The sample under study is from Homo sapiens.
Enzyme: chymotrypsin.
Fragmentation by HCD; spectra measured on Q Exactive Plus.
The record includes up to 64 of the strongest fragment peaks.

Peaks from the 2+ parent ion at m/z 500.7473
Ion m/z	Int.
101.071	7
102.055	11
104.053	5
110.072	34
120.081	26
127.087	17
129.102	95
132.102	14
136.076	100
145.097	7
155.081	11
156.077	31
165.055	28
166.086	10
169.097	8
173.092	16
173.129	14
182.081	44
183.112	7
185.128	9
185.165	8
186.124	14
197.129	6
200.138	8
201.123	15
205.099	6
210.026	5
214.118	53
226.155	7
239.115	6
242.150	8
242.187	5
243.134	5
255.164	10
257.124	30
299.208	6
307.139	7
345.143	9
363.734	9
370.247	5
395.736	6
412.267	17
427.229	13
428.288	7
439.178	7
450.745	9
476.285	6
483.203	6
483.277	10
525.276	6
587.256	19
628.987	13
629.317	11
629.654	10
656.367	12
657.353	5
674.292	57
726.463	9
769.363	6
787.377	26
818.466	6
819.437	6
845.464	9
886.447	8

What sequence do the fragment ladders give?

Neutral precursor mass: 999.480 Da, from m/z 500.7473 at charge 2+.

y-ion ladder, read starting at the C-terminus, from H2O plus a proton (19.018):
y1 156.077: +137.059 = H
y2 257.124: +101.047 = T
y4 427.229: +170.105 = a gap that fits A + V, or G + L/I (order open)
y5 587.256: +160.027 = C(+57.02)
y6 674.292: +87.036 = S
y7 787.377: +113.085 = L/I
y8 886.447: +99.070 = V
Subtract the last y ion from the whole peptide (MH+): 114.04 = a mass that would fit N, or G + G

Together the steps give (114.04 Da)VLSC(cam)(170.105 Da)TH, with each open stretch written as its mass. Leu and Ile weigh the same, so both are written L.

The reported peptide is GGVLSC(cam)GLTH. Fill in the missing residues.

Gap 114.04 -> GG (114.043)
Gap 170.105 -> GL (170.106)
The peptide's calculated mass is 999.481 Da.

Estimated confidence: almost certain
Marked peaks: y6 = 674.292; b3 = 214.118; H immonium = 110.072; y1 = 156.077; y2 = 257.124; y7 = 787.377; y5 = 587.256; a3 = 186.124; y4 = 427.229; y8 = 886.447; y7-18 = 769.363; y2-18 = 239.115